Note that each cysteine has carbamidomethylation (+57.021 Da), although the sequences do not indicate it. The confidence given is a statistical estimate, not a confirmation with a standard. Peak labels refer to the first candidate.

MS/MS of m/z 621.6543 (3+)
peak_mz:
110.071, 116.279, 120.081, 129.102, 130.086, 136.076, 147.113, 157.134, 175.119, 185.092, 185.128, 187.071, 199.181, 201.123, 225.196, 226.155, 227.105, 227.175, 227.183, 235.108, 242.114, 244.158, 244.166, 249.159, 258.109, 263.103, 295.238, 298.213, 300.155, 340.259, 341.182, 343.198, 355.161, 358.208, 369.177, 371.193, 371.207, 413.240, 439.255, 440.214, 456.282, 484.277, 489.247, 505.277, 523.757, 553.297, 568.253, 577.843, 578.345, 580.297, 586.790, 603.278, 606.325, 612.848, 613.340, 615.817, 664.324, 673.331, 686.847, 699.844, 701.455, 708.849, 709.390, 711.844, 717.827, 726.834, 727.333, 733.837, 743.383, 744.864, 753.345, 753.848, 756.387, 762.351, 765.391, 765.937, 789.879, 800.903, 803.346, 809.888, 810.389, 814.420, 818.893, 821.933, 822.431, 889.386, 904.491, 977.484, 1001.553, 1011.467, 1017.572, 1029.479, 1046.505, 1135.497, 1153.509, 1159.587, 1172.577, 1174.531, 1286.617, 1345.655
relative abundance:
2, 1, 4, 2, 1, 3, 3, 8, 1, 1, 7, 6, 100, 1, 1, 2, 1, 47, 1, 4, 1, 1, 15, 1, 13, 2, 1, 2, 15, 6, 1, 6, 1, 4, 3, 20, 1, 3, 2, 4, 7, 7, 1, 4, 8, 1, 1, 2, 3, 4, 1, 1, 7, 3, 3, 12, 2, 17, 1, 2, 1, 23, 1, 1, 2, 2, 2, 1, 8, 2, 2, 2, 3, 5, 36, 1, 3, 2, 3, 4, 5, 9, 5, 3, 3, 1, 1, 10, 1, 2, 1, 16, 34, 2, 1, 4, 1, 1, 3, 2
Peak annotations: -
Top candidate: unknown
Measured neutral mass: 1861.941 Da

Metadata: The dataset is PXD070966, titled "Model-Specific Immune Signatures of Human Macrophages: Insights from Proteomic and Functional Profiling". Material from Homo sapiens was analysed. Sample details: material: PBMC-derived macrophages; treatment: untreated; time: 48 h; medium: RPMI-1640 with 5% human serum and M-CSF. The proteins were cleaved with trypsin. Precursors were fragmented using HCD; instrument: Orbitrap Exploris 480.